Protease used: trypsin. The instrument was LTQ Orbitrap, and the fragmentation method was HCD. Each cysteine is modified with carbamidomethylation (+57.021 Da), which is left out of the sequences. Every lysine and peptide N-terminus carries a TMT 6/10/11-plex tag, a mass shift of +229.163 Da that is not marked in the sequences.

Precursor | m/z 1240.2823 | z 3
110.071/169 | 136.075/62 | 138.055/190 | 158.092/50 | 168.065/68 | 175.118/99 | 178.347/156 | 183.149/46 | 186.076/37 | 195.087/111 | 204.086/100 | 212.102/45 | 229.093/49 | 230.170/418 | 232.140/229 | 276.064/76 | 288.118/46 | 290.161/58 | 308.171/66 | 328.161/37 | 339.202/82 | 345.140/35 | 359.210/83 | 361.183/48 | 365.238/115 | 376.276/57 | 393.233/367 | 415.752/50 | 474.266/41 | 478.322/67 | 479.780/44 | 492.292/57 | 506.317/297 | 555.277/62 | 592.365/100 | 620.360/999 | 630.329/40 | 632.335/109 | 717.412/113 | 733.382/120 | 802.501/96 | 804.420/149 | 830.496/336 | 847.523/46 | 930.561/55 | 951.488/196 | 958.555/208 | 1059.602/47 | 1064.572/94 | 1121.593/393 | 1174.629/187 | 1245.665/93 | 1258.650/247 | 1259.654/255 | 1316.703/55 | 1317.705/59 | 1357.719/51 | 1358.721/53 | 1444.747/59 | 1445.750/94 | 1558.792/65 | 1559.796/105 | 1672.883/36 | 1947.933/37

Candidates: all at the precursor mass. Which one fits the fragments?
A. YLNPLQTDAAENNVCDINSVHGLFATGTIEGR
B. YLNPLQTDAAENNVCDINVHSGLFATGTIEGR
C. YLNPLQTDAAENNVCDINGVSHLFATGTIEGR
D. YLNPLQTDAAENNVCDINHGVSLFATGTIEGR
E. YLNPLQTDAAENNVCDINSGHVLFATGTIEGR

Answer A: YLNPLQTDAAENNVCDINSVHGLFATGTIEGR. The number of matched b and y ions is 26 for A, 24 for B, 23 for C, 23 for D and 24 for E.

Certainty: firm
Identified fragments: 175.12 = y(1); 232.14 = y(2); 361.18 = y(3); 474.27 = y(4); 632.34 = y(6); 733.38 = y(7); 804.42 = y(8); 951.49 = y(9); 1064.57 = y(10); 1121.59 = y(11); 1258.65 = y(12); 1357.72 = y(13); 1444.75 = y(14); 1558.79 = y(15); 393.23 = b(1); 506.32 = b(2); 620.36 = b(3); 717.41 = b(4); 830.50 = b(5); 958.56 = b(6); 1059.60 = b(7); 1174.63 = b(8); 1245.67 = b(9); 1316.70 = b(10); 1445.75 = b(11); 1559.80 = b(12); 158.09 = y(1)-NH3; 365.24 = a(1); 478.32 = a(2); 592.37 = a(3); 802.50 = a(5); 930.56 = a(6); 195.09 = internal HG; 212.10 = internal NP; 229.09 = internal NN; 276.06 = internal CD; 288.12 = internal TDA; 308.17 = internal HGL; 328.16 = internal NNV; 339.20 = internal PLQ; 345.14 = internal QTD; 555.28 = internal PLQTD; 110.07 = immonium H; 136.08 = immonium Y; 230.17 = intact tag; 1259.65 = y(12) 13C; 1317.71 = b(10) 13C; 1358.72 = y(13) 13C